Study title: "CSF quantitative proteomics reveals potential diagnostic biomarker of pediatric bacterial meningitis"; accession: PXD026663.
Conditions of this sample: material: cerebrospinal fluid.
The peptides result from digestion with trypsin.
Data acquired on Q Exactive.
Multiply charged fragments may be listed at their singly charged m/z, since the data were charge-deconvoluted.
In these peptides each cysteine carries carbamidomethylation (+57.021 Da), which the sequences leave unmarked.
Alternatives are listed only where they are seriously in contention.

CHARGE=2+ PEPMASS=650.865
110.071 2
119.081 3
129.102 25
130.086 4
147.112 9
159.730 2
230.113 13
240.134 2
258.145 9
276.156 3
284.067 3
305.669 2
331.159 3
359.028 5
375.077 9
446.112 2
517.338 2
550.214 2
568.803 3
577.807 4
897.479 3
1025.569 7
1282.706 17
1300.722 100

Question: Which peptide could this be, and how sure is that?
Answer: TQTPRAELKEK (confidence 0.99)

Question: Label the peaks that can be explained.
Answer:
mz,ion
147.11,y1
276.16,y2
517.34,y4
230.11,b2
331.16,b3
897.48,b8
1025.57,b9
577.81,b10++
129.10,y1-H2O
130.09,y1-NH3
258.15,y2-H2O
568.80,b10-H2O++
1300.72,p

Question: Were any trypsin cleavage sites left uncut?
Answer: Missed sites: 2, after R5 and K9.

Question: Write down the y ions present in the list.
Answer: y1, y2 and y4.